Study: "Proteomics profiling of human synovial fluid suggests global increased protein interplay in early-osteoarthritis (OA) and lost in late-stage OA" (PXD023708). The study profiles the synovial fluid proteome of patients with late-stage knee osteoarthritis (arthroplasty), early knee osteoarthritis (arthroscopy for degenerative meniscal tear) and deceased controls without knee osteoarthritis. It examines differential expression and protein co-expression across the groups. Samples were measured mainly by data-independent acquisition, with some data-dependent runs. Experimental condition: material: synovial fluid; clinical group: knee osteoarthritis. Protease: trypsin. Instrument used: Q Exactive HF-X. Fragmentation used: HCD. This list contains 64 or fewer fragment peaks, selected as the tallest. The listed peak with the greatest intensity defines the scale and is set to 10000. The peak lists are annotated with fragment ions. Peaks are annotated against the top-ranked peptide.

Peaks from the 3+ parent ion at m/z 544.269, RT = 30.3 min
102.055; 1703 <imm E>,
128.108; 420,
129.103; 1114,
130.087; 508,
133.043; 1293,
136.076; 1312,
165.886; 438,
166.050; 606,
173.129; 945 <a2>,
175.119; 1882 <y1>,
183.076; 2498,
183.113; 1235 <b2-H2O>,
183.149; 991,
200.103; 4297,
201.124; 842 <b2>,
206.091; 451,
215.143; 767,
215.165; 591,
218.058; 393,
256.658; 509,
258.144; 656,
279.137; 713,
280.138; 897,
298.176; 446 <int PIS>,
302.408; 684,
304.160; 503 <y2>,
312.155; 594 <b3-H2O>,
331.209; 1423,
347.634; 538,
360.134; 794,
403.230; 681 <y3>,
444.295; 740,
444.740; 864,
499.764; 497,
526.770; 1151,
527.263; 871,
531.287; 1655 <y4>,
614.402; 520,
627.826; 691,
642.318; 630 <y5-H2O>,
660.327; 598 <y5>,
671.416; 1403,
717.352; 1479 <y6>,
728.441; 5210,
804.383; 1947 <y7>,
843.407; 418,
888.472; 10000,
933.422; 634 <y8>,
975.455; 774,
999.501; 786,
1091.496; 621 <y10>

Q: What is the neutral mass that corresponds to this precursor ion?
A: In daltons, 1629.785, from (m/z − 1.00728) × 3.

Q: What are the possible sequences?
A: VTEPISAESGEQVER (99%)
Probable second peptide in the scan: AQC(+57.02)GGGLLGVR (2+), giving 200.103 b2, 331.209 y3, 360.134 b3, 444.295 y4, 614.402 y6, 671.416 y7, 728.441 y8, 888.472 y9